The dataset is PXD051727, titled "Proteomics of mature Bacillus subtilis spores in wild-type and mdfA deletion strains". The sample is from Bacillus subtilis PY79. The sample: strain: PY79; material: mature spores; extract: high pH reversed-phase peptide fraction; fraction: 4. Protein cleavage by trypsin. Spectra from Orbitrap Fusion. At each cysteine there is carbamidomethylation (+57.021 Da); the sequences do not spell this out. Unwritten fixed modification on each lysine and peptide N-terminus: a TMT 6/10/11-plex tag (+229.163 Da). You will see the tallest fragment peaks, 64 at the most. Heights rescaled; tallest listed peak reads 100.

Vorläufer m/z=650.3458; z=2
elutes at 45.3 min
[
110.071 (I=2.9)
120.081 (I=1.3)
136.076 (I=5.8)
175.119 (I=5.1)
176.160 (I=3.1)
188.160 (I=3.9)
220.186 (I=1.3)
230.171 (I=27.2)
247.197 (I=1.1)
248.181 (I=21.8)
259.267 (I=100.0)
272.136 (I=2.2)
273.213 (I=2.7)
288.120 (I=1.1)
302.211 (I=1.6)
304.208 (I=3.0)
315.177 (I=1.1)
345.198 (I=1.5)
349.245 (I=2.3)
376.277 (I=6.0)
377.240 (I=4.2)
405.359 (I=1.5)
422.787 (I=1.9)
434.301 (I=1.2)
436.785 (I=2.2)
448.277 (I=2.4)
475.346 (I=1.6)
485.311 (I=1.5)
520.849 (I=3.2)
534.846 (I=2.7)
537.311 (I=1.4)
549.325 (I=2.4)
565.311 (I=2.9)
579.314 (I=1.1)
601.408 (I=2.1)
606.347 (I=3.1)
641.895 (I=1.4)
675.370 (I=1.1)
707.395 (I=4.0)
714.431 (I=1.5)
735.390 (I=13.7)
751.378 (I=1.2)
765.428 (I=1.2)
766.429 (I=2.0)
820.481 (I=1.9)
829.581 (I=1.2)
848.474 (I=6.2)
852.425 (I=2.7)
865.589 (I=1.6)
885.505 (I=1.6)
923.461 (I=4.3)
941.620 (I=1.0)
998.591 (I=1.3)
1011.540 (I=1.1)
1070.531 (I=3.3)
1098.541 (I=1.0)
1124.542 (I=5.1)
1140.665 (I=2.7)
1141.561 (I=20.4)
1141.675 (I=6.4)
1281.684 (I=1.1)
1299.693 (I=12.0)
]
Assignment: FATGELYNR, 0.99
Mods: only the fixed ones
Molecular formula: C56[13C]4H91N14[15N]O17
Calculated mass: 1298.6822 Da
Mass error: -4.0 ppm
Cleavages seen: 8 of 8
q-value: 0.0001
Protein match: Oxaloacetate tautomerase YisK (yisK, O06724)
Neutral mass: 1298.677 Da
Ions assigned:
120.08	immonium F
136.08	immonium Y
175.12	y1
230.17	whole tag
272.14	y2-NH3
349.25	a1
377.24	b1
448.28	b2
549.33	b3
565.31	y4
606.35	b4
707.40	a5
735.39	b5
751.38	y6
820.48	a6
848.47	b6
852.43	y7
923.46	y8
1011.54	b7
1299.69	parent